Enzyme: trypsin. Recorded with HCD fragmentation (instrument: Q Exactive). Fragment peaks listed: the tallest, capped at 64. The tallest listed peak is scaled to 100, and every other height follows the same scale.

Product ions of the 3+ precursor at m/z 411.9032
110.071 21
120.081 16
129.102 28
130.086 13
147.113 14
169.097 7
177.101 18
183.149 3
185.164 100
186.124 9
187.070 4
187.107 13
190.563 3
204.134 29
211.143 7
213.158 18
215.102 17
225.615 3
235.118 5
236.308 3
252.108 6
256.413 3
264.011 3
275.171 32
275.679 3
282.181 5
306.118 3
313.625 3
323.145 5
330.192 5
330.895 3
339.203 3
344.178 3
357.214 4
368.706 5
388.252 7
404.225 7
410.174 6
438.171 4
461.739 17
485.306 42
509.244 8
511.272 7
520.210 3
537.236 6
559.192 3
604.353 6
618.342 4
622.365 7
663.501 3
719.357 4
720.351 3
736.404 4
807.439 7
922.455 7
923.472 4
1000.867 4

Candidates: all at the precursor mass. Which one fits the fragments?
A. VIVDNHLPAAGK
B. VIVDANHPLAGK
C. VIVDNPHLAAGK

B = VIVDANHPLAGK. Matching the b and y ions to the spectrum gives 8 for A, 13 for B and 8 for C.

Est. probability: 0.99
Matched peaks: 185.16: a2; 485.31: y5; 275.17: y3; 204.13: y2; 129.10: y1-H2O; 110.07: imm. H; 213.16: b2; 461.74: y9(2+); 215.10: internal-VD; 147.11: y1; 130.09: y1-NH3; 187.11: y2-NH3; 186.12: y2-H2O; 511.27: y10(2+); 622.37: y6; 404.23: y8(2+); 388.25: y4; 211.14: internal-PL; 807.44: y8; 252.11: internal-NH; 368.71: y7(2+); 323.15: internal-ANH; 282.18: internal-PLA; 235.12: internal-HP; 187.07: internal-DA; 438.17: internal-DANH; 736.40: y7; 339.20: internal-PLAG; 183.15: internal-PL-CO